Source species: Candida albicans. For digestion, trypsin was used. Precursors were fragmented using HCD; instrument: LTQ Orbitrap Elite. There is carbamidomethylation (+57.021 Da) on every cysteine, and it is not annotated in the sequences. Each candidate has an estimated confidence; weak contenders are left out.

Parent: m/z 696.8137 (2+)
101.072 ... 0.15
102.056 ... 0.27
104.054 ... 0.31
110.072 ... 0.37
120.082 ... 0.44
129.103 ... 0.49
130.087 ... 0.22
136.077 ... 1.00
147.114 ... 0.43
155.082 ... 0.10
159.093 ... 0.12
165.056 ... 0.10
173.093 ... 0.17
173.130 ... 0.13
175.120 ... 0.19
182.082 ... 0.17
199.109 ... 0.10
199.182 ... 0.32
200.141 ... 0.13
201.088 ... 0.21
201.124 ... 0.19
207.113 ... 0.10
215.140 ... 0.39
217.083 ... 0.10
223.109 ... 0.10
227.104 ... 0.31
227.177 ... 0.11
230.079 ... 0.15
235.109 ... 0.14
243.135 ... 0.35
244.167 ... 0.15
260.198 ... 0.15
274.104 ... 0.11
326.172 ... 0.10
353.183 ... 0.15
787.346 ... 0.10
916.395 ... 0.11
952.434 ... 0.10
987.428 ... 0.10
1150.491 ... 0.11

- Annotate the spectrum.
  147.114 is y1, 787.346 is y6, 916.395 is y7, 987.428 is y8, 1150.491 is y9, 243.135 is b2, 129.103 is y1-H2O, 130.087 is y1-NH3, 215.140 is a2, 102.056 is imm(E), 120.082 is imm(F), 136.077 is imm(Y)

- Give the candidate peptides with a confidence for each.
  LEYAEADCFFK
Assignment confidence: very strong, 99%
Other candidates: n/a